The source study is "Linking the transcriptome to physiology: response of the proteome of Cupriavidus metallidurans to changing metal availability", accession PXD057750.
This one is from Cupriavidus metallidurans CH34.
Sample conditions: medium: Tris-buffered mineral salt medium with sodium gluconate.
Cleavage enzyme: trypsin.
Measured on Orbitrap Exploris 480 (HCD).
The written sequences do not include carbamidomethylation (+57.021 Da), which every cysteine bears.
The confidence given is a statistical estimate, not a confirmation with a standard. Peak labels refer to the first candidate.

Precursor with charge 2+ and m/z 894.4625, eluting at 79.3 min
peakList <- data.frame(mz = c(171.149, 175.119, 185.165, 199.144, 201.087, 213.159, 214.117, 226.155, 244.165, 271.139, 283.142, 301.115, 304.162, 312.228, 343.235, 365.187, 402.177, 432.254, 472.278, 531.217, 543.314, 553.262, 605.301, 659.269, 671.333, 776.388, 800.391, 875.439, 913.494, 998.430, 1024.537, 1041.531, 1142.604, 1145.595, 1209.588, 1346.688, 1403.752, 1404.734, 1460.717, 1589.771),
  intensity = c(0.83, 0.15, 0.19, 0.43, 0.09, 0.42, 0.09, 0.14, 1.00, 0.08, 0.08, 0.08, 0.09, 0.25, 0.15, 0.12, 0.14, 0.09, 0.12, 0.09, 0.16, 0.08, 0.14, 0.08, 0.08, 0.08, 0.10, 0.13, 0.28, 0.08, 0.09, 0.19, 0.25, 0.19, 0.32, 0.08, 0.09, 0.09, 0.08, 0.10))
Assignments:
a2: 171.149
b2: 199.144
internal AE: 201.087
y2-H2O: 226.155
y2: 244.165
internal EGGG: 301.115
y3: 343.235
y4: 472.278
y5: 543.314
b9: 875.439
y9: 913.494
y10-NH3: 1024.537
y11: 1142.604
y13: 1346.688
y15: 1460.717
y16: 1589.771
Peptide candidates:
* VVEGGGFTQGAELAEVPK (99%)
Molecular formula: C79H126N20O27
Calculated mass: 1786.9101 Da
Mass error: +0.2 ppm
Share of listed intensity explained: 55%
Source protein: Transcriptional regulator, LysR family (Rmet_5571, Q1LBP6)
Neutral mass: 1786.910 Da